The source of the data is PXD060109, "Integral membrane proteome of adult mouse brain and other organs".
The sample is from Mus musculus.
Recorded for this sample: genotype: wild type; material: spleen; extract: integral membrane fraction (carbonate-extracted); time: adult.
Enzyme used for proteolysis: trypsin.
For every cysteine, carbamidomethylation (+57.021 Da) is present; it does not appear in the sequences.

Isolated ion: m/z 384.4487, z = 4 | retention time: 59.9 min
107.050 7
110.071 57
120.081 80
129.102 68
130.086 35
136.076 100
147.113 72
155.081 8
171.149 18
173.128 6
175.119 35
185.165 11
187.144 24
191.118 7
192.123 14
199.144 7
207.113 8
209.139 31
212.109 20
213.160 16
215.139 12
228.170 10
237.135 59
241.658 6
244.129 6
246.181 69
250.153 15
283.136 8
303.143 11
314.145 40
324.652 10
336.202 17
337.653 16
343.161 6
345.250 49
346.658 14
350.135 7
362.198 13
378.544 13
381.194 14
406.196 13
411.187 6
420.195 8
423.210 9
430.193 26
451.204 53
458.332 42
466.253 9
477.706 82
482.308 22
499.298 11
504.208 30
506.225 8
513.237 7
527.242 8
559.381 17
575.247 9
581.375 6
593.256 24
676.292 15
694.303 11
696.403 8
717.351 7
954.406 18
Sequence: [Formyl]-ERHPGSFDVVHVK
Chance of being right: 85%
Calculated mass: 1533.7688 Da; Precursor mass error: -2.0 ppm; Cleavages seen: 10 of 12; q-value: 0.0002; Neutral mass: 1533.766 Da; Residues whose order the peaks leave open: E1-R2, P4-G5
What each peak is: 477.71 = b8++ | 120.08 = imm(F) | 147.11 = y1+ | 246.18 = y2+ | 129.10 = y1-H2O+ | 237.14 = VH internal | 110.07 = imm(H) | 451.20 = b3+ | 314.15 = b2+ | 130.09 = y1-NH3+ | 209.14 = VH-CO internal | 504.21 = PGSFD internal | 482.31 = y4+ | 171.15 = VV-CO internal | 954.41 = b8+ | 336.20 = VVH internal | 337.65 = b6-H2O++ | 192.12 = y3++ | 346.66 = b6++ | 362.20 = y10+++ | 303.14 = b5++ | 228.17 = y2-H2O+ | 423.21 = a3+ | 155.08 = PG internal | 420.20 = b7++ | 696.40 = y6+ | 527.24 = b9++ | 350.14 = SFD internal | 199.14 = VV internal | 411.19 = b7-H2O++ | 241.66 = y4++ | 581.38 = y5+